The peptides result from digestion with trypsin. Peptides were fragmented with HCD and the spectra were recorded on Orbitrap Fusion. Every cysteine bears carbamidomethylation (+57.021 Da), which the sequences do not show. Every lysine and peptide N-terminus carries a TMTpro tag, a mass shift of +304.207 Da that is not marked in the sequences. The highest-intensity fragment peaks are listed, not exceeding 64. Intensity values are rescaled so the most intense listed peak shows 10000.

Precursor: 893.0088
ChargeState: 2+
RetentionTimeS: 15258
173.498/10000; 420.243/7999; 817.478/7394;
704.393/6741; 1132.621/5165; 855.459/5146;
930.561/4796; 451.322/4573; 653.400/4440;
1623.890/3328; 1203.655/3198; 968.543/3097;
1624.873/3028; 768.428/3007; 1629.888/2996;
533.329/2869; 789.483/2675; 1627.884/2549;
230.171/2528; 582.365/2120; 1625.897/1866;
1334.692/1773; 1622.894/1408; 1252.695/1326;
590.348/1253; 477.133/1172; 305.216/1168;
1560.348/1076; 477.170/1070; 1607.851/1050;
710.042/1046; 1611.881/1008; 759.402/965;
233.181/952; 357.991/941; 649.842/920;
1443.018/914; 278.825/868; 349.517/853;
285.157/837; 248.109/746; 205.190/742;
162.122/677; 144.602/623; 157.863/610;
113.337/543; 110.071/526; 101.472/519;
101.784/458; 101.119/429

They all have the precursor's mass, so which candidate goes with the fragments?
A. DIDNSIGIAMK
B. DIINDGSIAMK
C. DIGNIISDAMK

(C)

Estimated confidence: secure, 99%
What each peak is:
285.16: int. IGN
305.22: cleaved tag
420.24: b1+
451.32: y1+
533.33: b2+
582.37: y2+
590.35: b3+
653.40: y3+
704.39: b4+
768.43: y4+
789.48: a5+
817.48: b5+
855.46: y5+
930.56: b6+
968.54: y6+
1132.62: b8+
1203.66: b9+
1252.70: y9+
1334.69: b10+